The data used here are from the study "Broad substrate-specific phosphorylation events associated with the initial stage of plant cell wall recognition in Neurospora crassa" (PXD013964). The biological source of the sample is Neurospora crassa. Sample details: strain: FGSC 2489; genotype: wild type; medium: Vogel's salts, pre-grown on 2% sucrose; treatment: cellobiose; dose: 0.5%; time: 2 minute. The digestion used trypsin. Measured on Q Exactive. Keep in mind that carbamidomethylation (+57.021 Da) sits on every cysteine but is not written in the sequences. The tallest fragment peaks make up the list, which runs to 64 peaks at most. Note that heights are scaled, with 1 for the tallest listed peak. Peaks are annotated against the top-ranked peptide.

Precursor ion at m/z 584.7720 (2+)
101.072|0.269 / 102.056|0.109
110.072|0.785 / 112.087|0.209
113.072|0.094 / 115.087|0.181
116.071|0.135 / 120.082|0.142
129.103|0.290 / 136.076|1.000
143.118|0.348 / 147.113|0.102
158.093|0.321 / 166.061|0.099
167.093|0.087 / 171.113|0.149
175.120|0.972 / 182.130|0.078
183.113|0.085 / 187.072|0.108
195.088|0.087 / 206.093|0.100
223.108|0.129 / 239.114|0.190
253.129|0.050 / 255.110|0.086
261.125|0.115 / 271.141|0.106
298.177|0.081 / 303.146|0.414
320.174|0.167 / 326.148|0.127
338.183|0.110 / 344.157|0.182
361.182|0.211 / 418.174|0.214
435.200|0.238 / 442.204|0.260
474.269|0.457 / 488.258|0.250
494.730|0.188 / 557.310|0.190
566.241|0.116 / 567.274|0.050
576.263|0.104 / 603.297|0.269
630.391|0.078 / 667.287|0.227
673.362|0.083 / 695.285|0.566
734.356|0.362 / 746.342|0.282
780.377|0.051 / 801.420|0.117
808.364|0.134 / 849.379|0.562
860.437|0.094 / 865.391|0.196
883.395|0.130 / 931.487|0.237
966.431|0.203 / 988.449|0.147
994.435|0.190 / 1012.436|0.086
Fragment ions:
136.076: imm. Y
175.120: y1
695.285: b5
849.379: y7
474.269: y4
303.146: b2-NH3
734.356: y6
143.118: internal IG-CO
158.093: y1-NH3
435.200: b3
667.287: a5
418.174: b3-NH3
361.182: y3
112.087: imm. R-NH3
865.391: b7
994.435: b8
494.730: y8-NH3^2
344.157: y3-NH3
320.174: b2
171.113: internal IG
988.449: y8-NH3
808.364: b6
566.241: b4
102.056: imm. E
187.072: internal GE
576.263: parent-NH3^2
780.377: a6
Top candidate: YRDMEIGER [99%]
Modified residues: none; Precursor mass error: -4.1 ppm; Explained intensity: 58%; Bond coverage: 7 of 8; Protein: Multifunctional protein pyr-3 (pyr-3, Q7S8A6); Position in protein: 1490-1498; Taxon: Neurospora crassa